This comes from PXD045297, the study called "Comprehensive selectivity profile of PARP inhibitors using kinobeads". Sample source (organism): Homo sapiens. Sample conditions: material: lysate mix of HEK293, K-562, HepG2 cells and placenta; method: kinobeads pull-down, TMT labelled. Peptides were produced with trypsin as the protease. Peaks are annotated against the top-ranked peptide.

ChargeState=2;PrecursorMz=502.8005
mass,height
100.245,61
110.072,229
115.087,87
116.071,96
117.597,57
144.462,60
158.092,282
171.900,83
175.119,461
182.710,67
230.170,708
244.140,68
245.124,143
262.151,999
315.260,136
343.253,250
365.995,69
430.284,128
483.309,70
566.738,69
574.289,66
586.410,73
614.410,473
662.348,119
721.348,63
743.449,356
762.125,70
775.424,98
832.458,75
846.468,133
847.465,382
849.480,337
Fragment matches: 175.119 y1+ +R, 262.151 y2+ +S, 662.348 y6+, 343.253 b1+ +(+229.16)-L, 430.284 b2+ +S, 614.410 b4+ +AL, 743.449 b5+ +E, 158.092 y1-NH3+, 244.140 y2-H2O+, 245.124 y2-NH3+, 483.309 b3-H2O+, 315.260 a1+, 586.410 a4+, 230.170 tag ion
Proposed sequence: (+229.16)-LSALESR
P(correct): 95%
Monoisotopic mass: 1003.5865 Da | Precursor error: -0.1 ppm | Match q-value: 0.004 | Precursor neutral mass: 1003.586 Da | Residues the ladder does not order: A3-L4